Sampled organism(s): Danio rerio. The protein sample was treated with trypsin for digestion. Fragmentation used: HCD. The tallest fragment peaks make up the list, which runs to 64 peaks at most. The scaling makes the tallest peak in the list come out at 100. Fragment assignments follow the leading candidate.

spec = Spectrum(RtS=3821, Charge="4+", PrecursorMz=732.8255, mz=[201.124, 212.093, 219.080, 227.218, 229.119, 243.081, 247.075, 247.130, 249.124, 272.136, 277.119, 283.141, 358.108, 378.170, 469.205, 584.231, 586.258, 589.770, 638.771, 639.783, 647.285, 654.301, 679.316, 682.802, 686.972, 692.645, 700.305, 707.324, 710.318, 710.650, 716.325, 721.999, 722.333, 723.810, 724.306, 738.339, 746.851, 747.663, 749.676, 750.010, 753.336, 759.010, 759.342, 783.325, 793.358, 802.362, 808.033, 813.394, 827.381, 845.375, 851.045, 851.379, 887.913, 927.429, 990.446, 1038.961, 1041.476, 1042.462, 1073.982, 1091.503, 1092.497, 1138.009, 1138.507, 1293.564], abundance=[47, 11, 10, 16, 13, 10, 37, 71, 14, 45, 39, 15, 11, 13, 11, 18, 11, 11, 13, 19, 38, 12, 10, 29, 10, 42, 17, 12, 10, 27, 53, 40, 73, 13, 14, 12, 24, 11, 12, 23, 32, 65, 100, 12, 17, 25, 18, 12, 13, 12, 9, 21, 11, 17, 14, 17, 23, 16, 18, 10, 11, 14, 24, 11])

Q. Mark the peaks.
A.
| m/z | ion |
|---|---|
| 247.130 | y2 |
| 378.170 | y3 |
| 272.136 | b2 |
| 586.258 | b5 |
| 700.305 | b6 |
| 813.394 | b7 |
| 927.429 | b8 |
| 1041.476 | b9 |
| 589.770 | b10^2 |
| 1293.564 | b11 |
| 647.285 | b11^2 |
| 682.802 | b12^2 |
| 746.851 | b13^2 |
| 887.913 | b16^2 |
| 654.301 | b18^3 |
| 692.645 | b19^3 |
| 1073.982 | b20^2 |
| 716.325 | b20^3 |
| 1138.009 | b21^2 |
| 759.010 | b21^3 |
| 808.033 | b22^3 |
| 851.045 | b23^3 |
| 229.119 | y2-H2O |
| 638.771 | b11-NH3^2 |
| 738.339 | b13-NH3^2 |
| 219.080 | internal-MD-CO |
| 247.075 | internal-MD |
| 249.124 | internal-FE-CO |
| 277.119 | internal-FE |
| 283.141 | internal-PGQ |
| 469.205 | internal-PGQGE |
| 584.231 | internal-PGQGED |
| 759.342 | b21^3+i |
| 851.379 | b23^3+i |
| 1138.507 | b21^2+i |

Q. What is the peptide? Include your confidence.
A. RN[+0.9840]EANNINNHDAKPGQGEDAQFEMDI
ID confidence: strong
Other candidates: RNEAN[+0.9840]NINNHDAKPGQGEDAQFEMDI (very weak)

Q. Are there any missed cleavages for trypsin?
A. 1 found, after R1.

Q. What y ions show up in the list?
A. y2 and y3.